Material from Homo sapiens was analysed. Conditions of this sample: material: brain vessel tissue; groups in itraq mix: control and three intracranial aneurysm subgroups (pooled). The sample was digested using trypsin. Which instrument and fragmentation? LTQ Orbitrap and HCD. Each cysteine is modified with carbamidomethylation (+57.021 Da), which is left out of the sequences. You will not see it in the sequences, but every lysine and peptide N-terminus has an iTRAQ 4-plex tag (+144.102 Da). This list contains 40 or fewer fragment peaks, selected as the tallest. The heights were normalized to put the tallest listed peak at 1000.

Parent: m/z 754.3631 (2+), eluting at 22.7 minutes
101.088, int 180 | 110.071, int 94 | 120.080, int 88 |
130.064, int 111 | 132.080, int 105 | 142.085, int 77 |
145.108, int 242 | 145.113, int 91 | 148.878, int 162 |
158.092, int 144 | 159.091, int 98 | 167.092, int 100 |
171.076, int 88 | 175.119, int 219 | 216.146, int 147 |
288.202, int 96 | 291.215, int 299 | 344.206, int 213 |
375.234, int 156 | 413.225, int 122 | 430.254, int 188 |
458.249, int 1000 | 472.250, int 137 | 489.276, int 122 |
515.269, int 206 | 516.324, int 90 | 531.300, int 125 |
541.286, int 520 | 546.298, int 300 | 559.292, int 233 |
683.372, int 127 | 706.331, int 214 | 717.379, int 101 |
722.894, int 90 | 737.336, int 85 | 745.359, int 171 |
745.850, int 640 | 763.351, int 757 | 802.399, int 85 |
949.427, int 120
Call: AQNTWGCGNSLR [very high, 99%]
Formula: C59[13C]3H98N21[15N]O20S
Calculated monoisotopic mass: 1506.7119 Da
Share of listed intensity explained: 73%
Bond coverage: 11 of 11
Assigned peaks:
* 145.11 = intact tag
* 158.09 = y1-NH3
* 159.09 = imm. W
* 175.12 = y1
* 216.15 = b1
* 288.20 = y2
* 344.21 = b2
* 375.23 = y3
* 430.25 = a3
* 458.25 = b3
* 472.25 = y4-NH3
* 489.28 = y4
* 531.30 = a4
* 541.29 = b4-H2O
* 546.30 = y5
* 559.29 = b4
* 706.33 = y6
* 745.36 = precursor-H2O(2+)
* 745.85 = precursor-NH3(2+)
* 763.35 = y7
* 802.40 = b6
* 949.43 = y8